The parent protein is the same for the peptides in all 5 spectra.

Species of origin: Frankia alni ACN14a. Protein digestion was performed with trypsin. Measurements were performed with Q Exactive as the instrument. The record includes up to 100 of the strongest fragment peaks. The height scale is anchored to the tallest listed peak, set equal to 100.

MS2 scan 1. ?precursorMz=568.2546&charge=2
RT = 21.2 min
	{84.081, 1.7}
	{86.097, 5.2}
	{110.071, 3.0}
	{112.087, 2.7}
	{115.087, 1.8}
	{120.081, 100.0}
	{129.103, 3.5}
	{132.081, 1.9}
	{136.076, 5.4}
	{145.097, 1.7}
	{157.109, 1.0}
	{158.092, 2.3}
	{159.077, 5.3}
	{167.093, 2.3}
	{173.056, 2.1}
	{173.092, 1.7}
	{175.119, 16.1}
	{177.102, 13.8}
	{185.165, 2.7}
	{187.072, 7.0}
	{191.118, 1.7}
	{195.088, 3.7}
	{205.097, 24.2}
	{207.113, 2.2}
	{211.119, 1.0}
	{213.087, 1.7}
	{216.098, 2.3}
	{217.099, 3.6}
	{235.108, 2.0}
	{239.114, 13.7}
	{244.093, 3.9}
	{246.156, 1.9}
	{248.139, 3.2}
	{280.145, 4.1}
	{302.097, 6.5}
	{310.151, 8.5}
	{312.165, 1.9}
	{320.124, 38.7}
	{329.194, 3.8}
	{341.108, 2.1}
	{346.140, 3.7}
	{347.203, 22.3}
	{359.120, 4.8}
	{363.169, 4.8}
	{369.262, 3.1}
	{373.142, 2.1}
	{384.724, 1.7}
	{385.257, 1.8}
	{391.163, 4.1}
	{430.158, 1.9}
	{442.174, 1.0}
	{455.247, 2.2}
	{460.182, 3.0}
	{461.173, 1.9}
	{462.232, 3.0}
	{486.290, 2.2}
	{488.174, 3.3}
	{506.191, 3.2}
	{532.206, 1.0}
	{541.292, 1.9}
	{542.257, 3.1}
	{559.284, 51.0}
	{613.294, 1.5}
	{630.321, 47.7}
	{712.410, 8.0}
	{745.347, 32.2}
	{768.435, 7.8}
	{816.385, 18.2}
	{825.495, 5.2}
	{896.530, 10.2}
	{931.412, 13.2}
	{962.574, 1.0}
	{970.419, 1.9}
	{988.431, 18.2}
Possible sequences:
1) FGDADAPDTAR, 0.99
Fragment matches:
| m/z | ion |
|---|---|
| 175.119 | y_1 |
| 246.156 | y_2 |
| 347.203 | y_3 |
| 462.232 | y_4 |
| 559.284 | y_5 |
| 280.145 | y_5++ |
| 630.321 | y_6 |
| 745.347 | y_7 |
| 816.385 | y_8 |
| 931.412 | y_9 |
| 988.431 | y_10 |
| 205.097 | b_2 |
| 320.124 | b_3 |
| 391.163 | b_4 |
| 506.191 | b_5 |
| 157.109 | y_1-H2O |
| 158.092 | y_1-NH3 |
| 329.194 | y_3-H2O |
| 542.257 | y_5-NH3 |
| 613.294 | y_6-NH3 |
| 970.419 | y_10-H2O |
| 488.174 | b_5-H2O |
| 177.102 | a_2 |
| 363.169 | a_4 |
| 145.097 | internal-TA-CO |
| 159.077 | internal-DA-CO |
| 173.056 | internal-GD |
| 173.092 | internal-TA |
| 187.072 | internal-DA |
| 213.087 | internal-PD |
| 244.093 | internal-GDA |
| 302.097 | internal-DAD |
| 359.120 | internal-GDAD |
| 112.087 | immonium R-NH3 |
| 120.081 | immonium F |
Likely also present: THAIGQVVPGR (2+), giving b_2 239.114, b_3 310.151, y_7 712.410, y_8 825.495, y_9 896.530

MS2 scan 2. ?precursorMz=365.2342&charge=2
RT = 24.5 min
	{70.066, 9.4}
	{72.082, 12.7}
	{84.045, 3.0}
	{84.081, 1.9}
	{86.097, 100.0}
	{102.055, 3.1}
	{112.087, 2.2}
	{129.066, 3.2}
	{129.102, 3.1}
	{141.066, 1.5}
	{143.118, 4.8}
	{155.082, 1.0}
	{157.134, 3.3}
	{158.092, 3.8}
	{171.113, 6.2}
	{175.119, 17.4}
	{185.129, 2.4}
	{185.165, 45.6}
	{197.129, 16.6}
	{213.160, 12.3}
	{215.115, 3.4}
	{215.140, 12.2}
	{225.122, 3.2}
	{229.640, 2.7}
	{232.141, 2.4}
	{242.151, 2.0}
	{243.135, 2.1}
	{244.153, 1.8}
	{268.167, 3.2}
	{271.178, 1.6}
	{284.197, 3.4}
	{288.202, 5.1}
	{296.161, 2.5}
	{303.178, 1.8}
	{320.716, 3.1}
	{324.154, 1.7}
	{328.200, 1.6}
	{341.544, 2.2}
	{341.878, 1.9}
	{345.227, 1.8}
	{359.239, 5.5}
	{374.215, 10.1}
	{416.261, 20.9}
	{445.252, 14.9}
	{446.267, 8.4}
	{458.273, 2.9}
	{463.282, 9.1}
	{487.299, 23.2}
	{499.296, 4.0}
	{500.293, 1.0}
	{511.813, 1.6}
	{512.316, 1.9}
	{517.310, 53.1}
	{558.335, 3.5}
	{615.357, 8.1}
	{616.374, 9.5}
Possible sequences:
1) IVATLGR, 0.98
Fragment matches:
| m/z | ion |
|---|---|
| 175.119 | y_1 |
| 232.141 | y_2 |
| 345.227 | y_3 |
| 517.310 | y_5 |
| 616.374 | y_6 |
| 213.160 | b_2 |
| 284.197 | b_3 |
| 158.092 | y_1-NH3 |
| 215.115 | y_2-NH3 |
| 328.200 | y_3-NH3 |
| 499.296 | y_5-H2O |
| 185.165 | a_2 |
| 143.118 | internal-VA-CO |
| 171.113 | internal-VA |
| 197.129 | internal-TL-H2O |
| 215.140 | internal-TL |
| 72.082 | immonium V |
| 86.097 | immonium L/I |
| 112.087 | immonium R-NH3 |

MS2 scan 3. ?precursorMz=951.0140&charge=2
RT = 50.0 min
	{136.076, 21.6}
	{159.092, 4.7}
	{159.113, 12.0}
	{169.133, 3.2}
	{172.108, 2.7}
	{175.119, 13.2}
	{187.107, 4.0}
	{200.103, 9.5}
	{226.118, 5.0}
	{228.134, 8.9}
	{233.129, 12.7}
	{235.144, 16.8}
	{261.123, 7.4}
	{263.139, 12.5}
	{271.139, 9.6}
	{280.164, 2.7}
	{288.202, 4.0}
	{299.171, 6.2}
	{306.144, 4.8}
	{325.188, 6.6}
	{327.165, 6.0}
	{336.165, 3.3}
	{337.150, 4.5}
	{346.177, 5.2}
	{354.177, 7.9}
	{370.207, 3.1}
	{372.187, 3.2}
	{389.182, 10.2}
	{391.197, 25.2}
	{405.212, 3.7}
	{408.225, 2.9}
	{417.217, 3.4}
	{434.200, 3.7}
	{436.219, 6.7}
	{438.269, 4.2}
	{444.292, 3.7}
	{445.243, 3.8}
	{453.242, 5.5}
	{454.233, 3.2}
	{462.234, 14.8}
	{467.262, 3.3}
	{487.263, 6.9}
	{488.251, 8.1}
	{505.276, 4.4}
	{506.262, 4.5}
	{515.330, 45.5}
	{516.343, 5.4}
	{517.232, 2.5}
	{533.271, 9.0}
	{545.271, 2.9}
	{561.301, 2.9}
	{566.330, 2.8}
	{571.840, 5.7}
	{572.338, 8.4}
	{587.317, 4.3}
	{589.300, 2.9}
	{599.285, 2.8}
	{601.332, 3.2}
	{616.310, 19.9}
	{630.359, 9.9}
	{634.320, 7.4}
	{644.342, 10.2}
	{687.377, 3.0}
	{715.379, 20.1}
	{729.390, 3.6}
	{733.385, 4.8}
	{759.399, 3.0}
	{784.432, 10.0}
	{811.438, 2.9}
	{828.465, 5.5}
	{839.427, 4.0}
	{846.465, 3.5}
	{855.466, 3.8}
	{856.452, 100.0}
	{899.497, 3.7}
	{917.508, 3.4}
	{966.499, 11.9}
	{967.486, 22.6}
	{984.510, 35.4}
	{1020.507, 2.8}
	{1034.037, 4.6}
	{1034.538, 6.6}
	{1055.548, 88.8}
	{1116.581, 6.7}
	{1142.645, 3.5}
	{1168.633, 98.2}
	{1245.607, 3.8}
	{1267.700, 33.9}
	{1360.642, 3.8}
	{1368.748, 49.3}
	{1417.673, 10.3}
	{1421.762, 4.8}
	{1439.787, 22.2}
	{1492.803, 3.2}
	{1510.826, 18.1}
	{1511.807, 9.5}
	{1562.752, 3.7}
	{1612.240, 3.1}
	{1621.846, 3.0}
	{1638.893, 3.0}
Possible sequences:
1) YVQAATVLAQPEDAGVLR, 0.99
Fragment matches:
| m/z | ion |
|---|---|
| 175.119 | y_1 |
| 288.202 | y_2 |
| 444.292 | y_4 |
| 515.330 | y_5 |
| 630.359 | y_6 |
| 759.399 | y_7 |
| 856.452 | y_8 |
| 984.510 | y_9 |
| 1055.548 | y_10 |
| 1168.633 | y_11 |
| 1267.700 | y_12 |
| 1368.748 | y_13 |
| 1439.787 | y_14 |
| 1510.826 | y_15 |
| 1638.893 | y_16 |
| 263.139 | b_2 |
| 391.197 | b_3 |
| 462.234 | b_4 |
| 533.271 | b_5 |
| 634.320 | b_6 |
| 733.385 | b_7 |
| 846.465 | b_8 |
| 917.508 | b_9 |
| 839.427 | y_8-NH3 |
| 966.499 | y_9-H2O |
| 967.486 | y_9-NH3 |
| 1421.762 | y_14-H2O |
| 1492.803 | y_15-H2O |
| 1621.846 | y_16-NH3 |
| 811.438 | y_16-NH3++ |
| 616.310 | b_6-H2O |
| 715.379 | b_7-H2O |
| 828.465 | b_8-H2O |
| 899.497 | b_9-H2O |
| 235.144 | a_2 |
| 505.276 | a_5 |
| 172.108 | internal-QA-CO |
| 200.103 | internal-QA |
| 226.118 | internal-QP |
| 228.134 | internal-VQ |
| 271.139 | internal-QAA |
| 299.171 | internal-VQA |
| 370.207 | internal-VQAA |
| 372.187 | internal-QAAT |
| 136.076 | immonium Y |

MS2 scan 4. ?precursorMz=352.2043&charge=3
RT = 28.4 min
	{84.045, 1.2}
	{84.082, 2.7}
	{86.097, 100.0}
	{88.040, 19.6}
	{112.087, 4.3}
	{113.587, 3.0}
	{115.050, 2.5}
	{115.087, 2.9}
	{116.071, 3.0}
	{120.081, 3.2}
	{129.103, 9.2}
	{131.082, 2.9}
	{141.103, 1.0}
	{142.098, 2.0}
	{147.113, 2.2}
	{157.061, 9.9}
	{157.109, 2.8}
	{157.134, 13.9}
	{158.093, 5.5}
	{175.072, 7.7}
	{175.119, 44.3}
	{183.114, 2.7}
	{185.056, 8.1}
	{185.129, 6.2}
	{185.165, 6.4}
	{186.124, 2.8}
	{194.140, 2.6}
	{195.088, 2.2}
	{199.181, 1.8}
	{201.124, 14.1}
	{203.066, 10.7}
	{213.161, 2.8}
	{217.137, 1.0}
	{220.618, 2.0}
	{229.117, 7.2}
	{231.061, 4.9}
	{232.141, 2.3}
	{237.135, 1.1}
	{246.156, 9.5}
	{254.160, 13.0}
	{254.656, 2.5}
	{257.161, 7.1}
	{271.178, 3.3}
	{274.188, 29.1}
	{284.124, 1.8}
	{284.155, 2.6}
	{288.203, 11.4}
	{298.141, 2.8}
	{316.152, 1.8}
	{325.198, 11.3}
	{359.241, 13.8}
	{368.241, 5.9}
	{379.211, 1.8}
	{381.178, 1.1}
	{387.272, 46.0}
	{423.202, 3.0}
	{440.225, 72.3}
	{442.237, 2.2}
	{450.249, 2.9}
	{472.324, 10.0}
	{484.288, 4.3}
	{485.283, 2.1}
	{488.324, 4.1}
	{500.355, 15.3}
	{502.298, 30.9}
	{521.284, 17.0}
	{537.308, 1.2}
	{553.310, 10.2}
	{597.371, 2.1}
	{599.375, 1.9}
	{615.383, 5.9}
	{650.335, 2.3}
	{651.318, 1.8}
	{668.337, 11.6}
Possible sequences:
1) RPADLDLVR, 0.99
Fragment matches:
| m/z | ion |
|---|---|
| 175.119 | y_1 |
| 274.188 | y_2 |
| 387.272 | y_3 |
| 194.140 | y_3++ |
| 502.298 | y_4 |
| 615.383 | y_5 |
| 254.160 | b_2 |
| 325.198 | b_3 |
| 440.225 | b_4 |
| 220.618 | b_4++ |
| 553.310 | b_5 |
| 668.337 | b_6 |
| 157.109 | y_1-H2O |
| 158.093 | y_1-NH3 |
| 257.161 | y_2-NH3 |
| 484.288 | y_4-H2O |
| 597.371 | y_5-H2O |
| 237.135 | b_2-NH3 |
| 423.202 | b_4-NH3 |
| 185.165 | internal-LV-CO |
| 201.124 | internal-DL-CO |
| 213.161 | internal-LV |
| 229.117 | internal-DL |
| 284.124 | internal-PAD |
| 86.097 | immonium L/I |
| 88.040 | immonium D |
| 112.087 | immonium R-NH3 |

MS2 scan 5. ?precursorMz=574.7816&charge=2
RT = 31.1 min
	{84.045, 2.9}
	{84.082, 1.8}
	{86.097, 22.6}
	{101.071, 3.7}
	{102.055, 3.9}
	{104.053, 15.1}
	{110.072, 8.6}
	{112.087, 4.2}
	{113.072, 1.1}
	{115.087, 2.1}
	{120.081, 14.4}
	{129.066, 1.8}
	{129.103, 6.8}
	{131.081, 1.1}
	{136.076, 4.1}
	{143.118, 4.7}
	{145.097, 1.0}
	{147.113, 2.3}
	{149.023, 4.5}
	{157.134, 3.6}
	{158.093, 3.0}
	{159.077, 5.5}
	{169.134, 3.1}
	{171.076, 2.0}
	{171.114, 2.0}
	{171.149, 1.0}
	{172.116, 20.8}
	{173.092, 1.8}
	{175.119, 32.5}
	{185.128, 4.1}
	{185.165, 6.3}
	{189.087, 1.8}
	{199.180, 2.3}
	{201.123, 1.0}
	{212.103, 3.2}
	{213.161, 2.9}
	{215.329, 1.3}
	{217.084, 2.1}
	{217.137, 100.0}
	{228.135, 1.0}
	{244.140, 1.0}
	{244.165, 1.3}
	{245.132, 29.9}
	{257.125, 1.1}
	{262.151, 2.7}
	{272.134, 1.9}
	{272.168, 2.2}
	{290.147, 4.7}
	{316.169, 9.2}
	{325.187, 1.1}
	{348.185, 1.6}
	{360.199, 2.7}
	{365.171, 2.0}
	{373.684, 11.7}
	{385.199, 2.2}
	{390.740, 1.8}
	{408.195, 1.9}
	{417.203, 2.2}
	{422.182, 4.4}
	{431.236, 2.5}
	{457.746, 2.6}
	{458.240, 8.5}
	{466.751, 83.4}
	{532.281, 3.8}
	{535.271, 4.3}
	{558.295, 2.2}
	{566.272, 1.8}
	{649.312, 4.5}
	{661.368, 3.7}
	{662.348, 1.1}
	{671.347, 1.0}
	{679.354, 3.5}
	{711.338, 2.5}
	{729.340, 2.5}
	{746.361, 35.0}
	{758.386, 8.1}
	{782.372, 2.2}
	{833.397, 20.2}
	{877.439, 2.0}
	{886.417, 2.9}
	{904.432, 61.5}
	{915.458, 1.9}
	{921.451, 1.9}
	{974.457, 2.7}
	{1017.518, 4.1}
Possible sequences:
1) MIASPNLC(+57.02)SR, 0.99
Fragment matches:
| m/z | ion |
|---|---|
| 175.119 | y_1 |
| 262.151 | y_2 |
| 422.182 | y_3 |
| 535.271 | y_4 |
| 649.312 | y_5 |
| 746.361 | y_6 |
| 373.684 | y_6++ |
| 833.397 | y_7 |
| 417.203 | y_7++ |
| 904.432 | y_8 |
| 1017.518 | y_9 |
| 245.132 | b_2 |
| 316.169 | b_3 |
| 974.457 | b_9 |
| 158.093 | y_1-NH3 |
| 244.140 | y_2-H2O |
| 729.340 | y_6-NH3 |
| 365.171 | y_6-NH3++ |
| 408.195 | y_7-H2O++ |
| 886.417 | y_8-H2O |
| 217.137 | a_2 |
| 566.272 | prec-NH3++ |
| 131.081 | internal-AS-CO |
| 157.134 | internal-IA-CO |
| 159.077 | internal-AS |
| 185.128 | internal-IA |
| 212.103 | internal-PN |
| 228.135 | internal-NL |
| 325.187 | internal-PNL |
| 86.097 | immonium L/I |
| 104.053 | immonium M |
| 112.087 | immonium R-NH3 |

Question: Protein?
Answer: Phosphoribosylformylglycinamidine synthase subunit PurL (purL, Q0RB35).

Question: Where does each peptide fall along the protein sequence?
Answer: IVATLGR (68-74), FGDADAPDTAR (178-188), RPADLDLVR (433-441), MIASPNLCSR (466-475), YVQAATVLAQPEDAGVLR (485-502).

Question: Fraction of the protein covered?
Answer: They account for 55 of the protein's 795 residues (7%).